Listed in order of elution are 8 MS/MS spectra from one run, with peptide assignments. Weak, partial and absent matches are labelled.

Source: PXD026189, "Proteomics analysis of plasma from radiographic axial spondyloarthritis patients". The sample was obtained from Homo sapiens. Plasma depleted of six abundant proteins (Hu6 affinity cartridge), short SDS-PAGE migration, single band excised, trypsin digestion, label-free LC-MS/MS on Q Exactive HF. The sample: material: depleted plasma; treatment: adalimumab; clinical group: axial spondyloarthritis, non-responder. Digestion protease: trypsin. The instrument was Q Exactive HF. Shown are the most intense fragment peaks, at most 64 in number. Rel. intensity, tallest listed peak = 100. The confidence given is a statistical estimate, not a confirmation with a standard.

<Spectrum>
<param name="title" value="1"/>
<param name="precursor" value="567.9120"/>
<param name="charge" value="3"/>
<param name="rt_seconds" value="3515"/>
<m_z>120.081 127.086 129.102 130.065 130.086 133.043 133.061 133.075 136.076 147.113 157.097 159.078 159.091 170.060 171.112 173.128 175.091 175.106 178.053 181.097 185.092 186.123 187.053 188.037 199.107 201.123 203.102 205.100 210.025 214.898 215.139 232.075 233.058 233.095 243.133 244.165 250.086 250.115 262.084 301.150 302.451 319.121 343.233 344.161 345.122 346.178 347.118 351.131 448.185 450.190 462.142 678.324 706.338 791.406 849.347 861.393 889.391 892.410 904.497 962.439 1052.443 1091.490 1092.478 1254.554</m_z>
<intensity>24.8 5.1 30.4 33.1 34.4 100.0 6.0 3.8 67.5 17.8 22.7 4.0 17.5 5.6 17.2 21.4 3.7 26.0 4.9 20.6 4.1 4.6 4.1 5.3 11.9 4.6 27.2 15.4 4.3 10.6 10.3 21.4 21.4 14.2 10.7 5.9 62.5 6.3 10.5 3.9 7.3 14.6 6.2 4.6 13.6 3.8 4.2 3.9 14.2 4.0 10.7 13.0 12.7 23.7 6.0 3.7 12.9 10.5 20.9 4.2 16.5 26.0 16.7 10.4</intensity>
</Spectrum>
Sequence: TTC[+57.0215]WDGKLEYPTC[+57.0215]A - 0.99
Precursor mass error: -1.9 ppm
Peak annotations: 250.086: y2, 351.131: y3, 448.185: y4, 203.102: b2, 849.347: b7, 962.439: b8, 1091.490: b9, 1254.554: b10, 232.075: y2-H2O, 185.092: b2-H2O, 345.122: b3-H2O, 175.106: a2, 301.150: int(DGK), 462.142: int(C[+57.0215]WD), 133.043: immonium C(cam), 136.076: immonium Y, 159.091: immonium W

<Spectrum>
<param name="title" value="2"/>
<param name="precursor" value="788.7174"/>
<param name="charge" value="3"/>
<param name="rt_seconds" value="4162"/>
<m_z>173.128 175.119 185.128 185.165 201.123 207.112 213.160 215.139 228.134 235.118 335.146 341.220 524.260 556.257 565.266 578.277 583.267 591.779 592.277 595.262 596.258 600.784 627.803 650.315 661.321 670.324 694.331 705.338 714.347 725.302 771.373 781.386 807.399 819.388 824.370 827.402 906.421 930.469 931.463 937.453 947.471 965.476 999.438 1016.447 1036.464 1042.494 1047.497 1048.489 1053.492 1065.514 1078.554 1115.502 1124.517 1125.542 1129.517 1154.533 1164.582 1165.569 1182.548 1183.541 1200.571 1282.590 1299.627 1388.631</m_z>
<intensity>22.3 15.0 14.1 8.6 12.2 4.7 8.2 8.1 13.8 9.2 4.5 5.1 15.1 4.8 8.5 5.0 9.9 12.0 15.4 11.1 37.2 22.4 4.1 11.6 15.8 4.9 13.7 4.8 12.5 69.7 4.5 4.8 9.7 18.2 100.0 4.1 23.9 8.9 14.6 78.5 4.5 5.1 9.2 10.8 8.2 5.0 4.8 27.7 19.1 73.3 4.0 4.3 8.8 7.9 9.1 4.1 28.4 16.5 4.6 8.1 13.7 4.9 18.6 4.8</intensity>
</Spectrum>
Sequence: ALSKHQ[+0.9840]DFNSAVQLVENFC[+57.0215]R - 0.60; else ALSKHQDFN[+0.9840]SAVQLVENFC[+57.0215]R - 0.05
These differ only in where the modification sits.
Peak annotations, taking the likeliest candidate: 175.119: y1, 335.146: y2, 596.258: y4, 725.302: y5, 824.370: y6, 937.453: y7, 1065.514: y8, 1164.582: y9, 185.128: b2, 781.386: b7, 1042.494: b9, 1129.517: b10, 565.266: b10^2, 1200.571: b11, 600.784: b11^2, 1299.627: b12, 650.315: b12^2, 714.347: b13^2, 1047.497: y8-H2O, 1048.489: y8-NH3, 556.257: b10-H2O^2, 1182.548: b11-H2O, 1183.541: b11-NH3, 591.779: b11-H2O^2, 592.277: b11-NH3^2, 705.338: b13-H2O^2, 173.128: int(LS-CO), 185.165: int(LV-CO), 201.123: int(LS), 213.160: int(LV), 228.134: int(VQ), 341.220: int(VQL)

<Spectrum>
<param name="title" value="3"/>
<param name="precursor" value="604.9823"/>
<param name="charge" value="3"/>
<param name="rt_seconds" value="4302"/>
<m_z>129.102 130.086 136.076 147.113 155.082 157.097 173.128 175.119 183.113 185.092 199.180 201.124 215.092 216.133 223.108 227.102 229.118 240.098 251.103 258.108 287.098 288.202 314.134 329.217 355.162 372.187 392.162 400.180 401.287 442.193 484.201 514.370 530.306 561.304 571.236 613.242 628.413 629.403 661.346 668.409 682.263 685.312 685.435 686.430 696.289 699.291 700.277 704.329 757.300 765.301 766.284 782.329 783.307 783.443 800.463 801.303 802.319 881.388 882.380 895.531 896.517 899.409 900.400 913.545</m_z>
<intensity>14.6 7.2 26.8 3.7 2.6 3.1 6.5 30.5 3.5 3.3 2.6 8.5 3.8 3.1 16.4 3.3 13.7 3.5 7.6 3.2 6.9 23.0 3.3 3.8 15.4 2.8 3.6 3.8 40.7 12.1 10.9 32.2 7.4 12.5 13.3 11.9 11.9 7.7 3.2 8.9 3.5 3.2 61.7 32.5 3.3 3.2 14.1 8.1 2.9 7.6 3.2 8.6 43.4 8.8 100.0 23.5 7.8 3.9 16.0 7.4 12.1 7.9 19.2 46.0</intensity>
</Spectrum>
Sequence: SPEQQ[+0.9840]ETVLDGNLIIR - 0.95
Precursor mass error: -0.8 ppm
Organism: Homo sapiens
Peak annotations: 175.119: y1, 288.202: y2, 401.287: y3, 514.370: y4, 628.413: y5, 685.435: y6, 800.463: y7, 913.545: y8, 185.092: b2, 314.134: b3, 442.193: b4, 571.236: b5, 700.277: b6, 900.400: b8, 668.409: y6-NH3, 895.531: y8-H2O, 896.517: y8-NH3, 682.263: b6-H2O, 882.380: b8-H2O, 157.097: a2, 173.128: int(TV-CO), 183.113: int(TV-H2O), 201.124: int(TV), 227.102: int(PE), 229.118: int(LD), 240.098: int(EQ-H2O), 258.108: int(EQ), 287.098: int(DGN), 355.162: int(PEQ), 400.180: int(LDGN), 484.201: int(PEQQ[+0.9840]), 613.242: int(PEQQ[+0.9840]E)

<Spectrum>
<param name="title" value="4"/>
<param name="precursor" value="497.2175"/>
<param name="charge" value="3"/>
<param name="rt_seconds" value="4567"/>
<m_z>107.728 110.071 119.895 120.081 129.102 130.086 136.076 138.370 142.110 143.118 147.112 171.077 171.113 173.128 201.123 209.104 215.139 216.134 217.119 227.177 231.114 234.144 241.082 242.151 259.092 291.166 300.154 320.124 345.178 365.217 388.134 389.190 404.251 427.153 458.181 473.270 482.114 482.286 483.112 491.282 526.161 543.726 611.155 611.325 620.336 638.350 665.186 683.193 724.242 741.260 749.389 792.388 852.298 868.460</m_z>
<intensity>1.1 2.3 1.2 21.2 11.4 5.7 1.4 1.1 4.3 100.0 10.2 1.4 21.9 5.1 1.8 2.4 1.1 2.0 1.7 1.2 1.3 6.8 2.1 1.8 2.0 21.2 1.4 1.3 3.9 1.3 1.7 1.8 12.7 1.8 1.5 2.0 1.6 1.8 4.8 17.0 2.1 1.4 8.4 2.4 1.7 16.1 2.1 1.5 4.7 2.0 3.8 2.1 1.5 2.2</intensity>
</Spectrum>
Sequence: GLEEELQFSLGSK plus an iron(III) ion in place of three protons (+52.911 Da), site not determined - 0.90
Peak annotations: 147.112: y1, 234.144: y2, 291.166: y3, 404.251: y4, 491.282: y5, 638.350: y6, 171.113: b2, 300.154: b3, 482.114: b4, 611.155: b5, 724.242: b6, 852.298: b7, 129.102: y1-H2O, 130.086: y1-NH3, 216.134: y2-H2O, 217.119: y2-NH3, 473.270: y5-H2O, 620.336: y6-H2O, 749.389: y7-NH3, 143.118: a2, 173.128: int(SL-CO), 201.123: int(SL), 242.151: int(LQ), 345.178: int(SLGS), 120.081: immonium F

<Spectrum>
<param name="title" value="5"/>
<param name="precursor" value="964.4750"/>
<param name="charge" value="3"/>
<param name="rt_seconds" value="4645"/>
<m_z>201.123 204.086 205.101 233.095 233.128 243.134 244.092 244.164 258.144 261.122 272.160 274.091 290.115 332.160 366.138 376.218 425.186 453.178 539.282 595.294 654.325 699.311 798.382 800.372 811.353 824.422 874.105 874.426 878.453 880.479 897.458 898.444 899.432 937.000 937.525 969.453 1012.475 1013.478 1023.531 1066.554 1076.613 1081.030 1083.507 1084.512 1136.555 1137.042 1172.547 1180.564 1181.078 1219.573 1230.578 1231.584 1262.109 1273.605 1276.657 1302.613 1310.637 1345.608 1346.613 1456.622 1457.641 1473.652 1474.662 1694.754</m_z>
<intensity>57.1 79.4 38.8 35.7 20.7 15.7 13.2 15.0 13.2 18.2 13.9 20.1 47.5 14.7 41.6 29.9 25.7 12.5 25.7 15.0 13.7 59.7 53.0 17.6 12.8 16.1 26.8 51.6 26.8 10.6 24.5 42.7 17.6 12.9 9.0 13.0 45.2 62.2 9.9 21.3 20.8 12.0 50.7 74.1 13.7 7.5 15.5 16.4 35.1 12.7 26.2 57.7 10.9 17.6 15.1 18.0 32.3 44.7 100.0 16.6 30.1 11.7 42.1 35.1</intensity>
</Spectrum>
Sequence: SLAPYAQDTQEKLNHQ[+0.9840]LEGLTFQMK - 0.35; else SLAPYAQDTQEKLN[+0.9840]HQLEGLTFQMK - 0.25; else SLAPYAQDTQ[+0.9840]EKLNHQLEGLTFQMK - 0.25
These differ only in where the modification sits.
Organism: Homo sapiens
Peak annotations, taking the likeliest candidate: 654.325: y5, 824.422: y7, 1066.554: y9, 1081.030: y18^2, 1180.564: y20^2, 1262.109: y21^2, 1310.637: y22^2, 201.123: b2, 272.160: b3, 261.122: y2-NH3, 1136.555: y19-NH3^2, 244.164: a3

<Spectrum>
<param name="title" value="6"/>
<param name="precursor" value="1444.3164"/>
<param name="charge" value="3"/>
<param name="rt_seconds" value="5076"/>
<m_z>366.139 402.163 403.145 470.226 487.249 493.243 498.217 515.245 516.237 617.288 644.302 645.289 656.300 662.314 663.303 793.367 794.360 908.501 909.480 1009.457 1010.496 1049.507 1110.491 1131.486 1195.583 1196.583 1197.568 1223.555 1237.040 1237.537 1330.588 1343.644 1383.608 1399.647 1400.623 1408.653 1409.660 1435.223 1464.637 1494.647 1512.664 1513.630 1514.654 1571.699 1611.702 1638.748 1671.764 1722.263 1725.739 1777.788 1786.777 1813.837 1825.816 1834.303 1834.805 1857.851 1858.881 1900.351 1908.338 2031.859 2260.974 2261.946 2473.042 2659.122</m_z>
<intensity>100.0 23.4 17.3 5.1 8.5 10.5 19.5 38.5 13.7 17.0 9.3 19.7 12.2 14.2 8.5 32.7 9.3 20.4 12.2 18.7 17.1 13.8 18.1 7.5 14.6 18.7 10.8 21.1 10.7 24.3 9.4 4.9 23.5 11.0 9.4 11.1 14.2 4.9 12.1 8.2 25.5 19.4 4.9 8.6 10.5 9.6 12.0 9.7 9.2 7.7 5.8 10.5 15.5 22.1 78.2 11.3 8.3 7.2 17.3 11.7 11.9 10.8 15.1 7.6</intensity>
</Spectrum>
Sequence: DTANLFPQTSLTLHMWPDTEGTFN[+0.9840]VEC[+57.0215]LTTDHYTGGMK isolated at M+1 - 0.90
Organism: Homo sapiens
Peak annotations: 493.243: y5, 656.300: y6, 793.367: y7, 1009.457: y9, 1110.491: y10, 1223.555: y11, 1383.608: y12, 1512.664: y13, 1611.702: y14, 2031.859: y18, 2261.946: y20, 1131.486: y20^2, 1237.537: y22^2, 1330.588: y23^2, 1464.637: y25^2, 1571.699: y27^2, 1671.764: y29^2, 1722.263: y30^2, 1834.805: y32^2, 1908.338: y33^2, 402.163: b4, 515.245: b5, 662.314: b6, 1409.660: b25^2, 1494.647: y13-H2O, 1777.788: y31-NH3^2, 1825.816: y32-H2O^2, 498.217: b5-NH3, 644.302: b6-H2O, 645.289: b6-NH3, 1400.623: b25-H2O^2, 487.249: a5, 403.145: int(DTEG)

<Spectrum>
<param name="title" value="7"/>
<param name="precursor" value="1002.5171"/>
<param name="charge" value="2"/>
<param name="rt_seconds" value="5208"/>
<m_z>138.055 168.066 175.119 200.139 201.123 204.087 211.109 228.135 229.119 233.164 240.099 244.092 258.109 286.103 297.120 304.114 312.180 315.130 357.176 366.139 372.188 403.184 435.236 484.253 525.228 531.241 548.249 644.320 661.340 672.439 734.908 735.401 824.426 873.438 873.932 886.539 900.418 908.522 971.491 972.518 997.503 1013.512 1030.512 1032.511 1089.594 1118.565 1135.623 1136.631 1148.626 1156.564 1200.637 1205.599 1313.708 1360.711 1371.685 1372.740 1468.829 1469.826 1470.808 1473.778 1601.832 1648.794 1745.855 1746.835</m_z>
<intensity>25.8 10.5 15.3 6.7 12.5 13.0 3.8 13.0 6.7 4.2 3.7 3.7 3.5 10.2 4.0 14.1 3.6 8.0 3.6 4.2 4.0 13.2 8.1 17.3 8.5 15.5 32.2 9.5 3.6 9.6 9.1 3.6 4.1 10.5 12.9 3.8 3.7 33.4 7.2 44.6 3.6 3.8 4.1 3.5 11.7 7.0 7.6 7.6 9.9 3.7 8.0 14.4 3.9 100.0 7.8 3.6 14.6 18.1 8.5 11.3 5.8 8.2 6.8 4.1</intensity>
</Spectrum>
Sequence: SSEVQIPDFDVDLGTILR - 0.90
Precursor mass error: -0.7 ppm
Organism: Homo sapiens
Peak annotations: 175.119: y1, 672.439: y6, 886.539: y8, 1148.626: y10, 1360.711: y12, 1473.778: y13, 1601.832: y14, 304.114: b3, 403.184: b4, 531.241: b5, 644.320: b6, 286.103: b3-H2O, 357.176: int(EVQ)

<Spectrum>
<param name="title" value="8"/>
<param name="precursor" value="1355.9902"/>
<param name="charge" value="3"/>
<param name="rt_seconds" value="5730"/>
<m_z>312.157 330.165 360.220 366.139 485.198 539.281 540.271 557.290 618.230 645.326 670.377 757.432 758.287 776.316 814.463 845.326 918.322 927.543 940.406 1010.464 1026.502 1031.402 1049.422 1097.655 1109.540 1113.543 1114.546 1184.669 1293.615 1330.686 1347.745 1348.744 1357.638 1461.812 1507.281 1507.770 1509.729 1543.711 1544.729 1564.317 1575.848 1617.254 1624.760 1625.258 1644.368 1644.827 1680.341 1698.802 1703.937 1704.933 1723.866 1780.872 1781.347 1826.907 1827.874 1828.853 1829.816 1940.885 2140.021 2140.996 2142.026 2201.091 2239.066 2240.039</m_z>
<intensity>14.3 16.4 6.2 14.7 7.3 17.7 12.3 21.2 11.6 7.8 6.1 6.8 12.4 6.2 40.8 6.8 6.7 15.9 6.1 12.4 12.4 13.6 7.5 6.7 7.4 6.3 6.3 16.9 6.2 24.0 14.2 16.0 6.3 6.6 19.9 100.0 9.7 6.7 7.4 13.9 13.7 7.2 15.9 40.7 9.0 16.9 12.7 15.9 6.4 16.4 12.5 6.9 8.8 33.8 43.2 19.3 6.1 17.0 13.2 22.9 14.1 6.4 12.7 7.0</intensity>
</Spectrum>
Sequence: IDTINLFPATLFDAYMVAQNPGEWMLSC[+57.0215]Q[+0.9840]NLNHLK - 0.15; else IDTINLFPATLFDAYMVAQNPGEWMLSC[+57.0215]QN[+0.9840]LNHLK - 0.15; else IDTINLFPATLFDAYMVAQNPGEWMLSC[+57.0215]QNLN[+0.9840]HLK - 0.15; else IDTINLFPATLFDAYMVAQ[+0.9840]NPGEWMLSC[+57.0215]QNLNHLK - 0.05
These differ only in where the modification sits.
Peak annotations, taking the likeliest candidate: 1114.546: y9, 1544.729: y12, 1827.874: y15, 2140.996: y18, 2240.039: y19, 1625.258: y28^2, 1698.802: y29^2, 330.165: b3, 557.290: b5, 670.377: b6, 1826.907: b16, 2239.066: b20, 1010.464: y8-NH3, 312.157: b3-H2O, 539.281: b5-H2O, 540.271: b5-NH3, 645.326: int(PATLFD)